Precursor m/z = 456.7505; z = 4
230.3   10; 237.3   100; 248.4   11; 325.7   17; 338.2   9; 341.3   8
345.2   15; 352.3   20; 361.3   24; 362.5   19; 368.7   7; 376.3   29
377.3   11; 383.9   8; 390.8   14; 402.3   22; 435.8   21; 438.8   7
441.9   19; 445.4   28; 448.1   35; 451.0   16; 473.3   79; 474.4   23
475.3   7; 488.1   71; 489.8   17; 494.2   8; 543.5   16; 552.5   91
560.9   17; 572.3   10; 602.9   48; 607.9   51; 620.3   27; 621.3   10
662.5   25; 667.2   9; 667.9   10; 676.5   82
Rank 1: (+229.16)-N(+0.98)QFTEGHVAHPK(+229.16) (0.90) or (+229.16)-NQ(+0.98)FTEGHVAHPK(+229.16) (0.05)
The doubt is over which residue is modified.
Mods: a TMT 6/10/11-plex tag on the N-terminus, deamidation on N1 and a TMT 6/10/11-plex tag on K12 | Calculated mass: 1822.9732 Da | Precursor mass error: -0.2 ppm | Share of listed intensity explained: 63% | Bonds covered: 9 of 11 | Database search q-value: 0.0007 | Organism: Paratrimastix pyriformis | Order not fixed by the main ion series: Q2-F3, G6-H7
Fragment ions (top candidate): y1 (376.3); y2 (473.3); y4++ (341.3); y5++ (390.8); y7++ (488.1); y8++ (552.5); y8+++ (368.7); y9++ (602.9); b1 (345.2); b3 (620.3); b8++ (572.3); b9++ (607.9); y2++ or b2++ (237.3); y10++ or b10++ (676.5); y2 iso1 (474.4); b3 iso1 (621.3)

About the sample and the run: The sample was taken from Paratrimastix pyriformis. Experimental condition: material: cells; tmt channels: differential centrifugation subcellular fractions (LOPIT). The proteins underwent trypsin digestion. Acquisition: CID on Orbitrap Fusion. The fragment scans are low resolution (about ±0.5 m/z).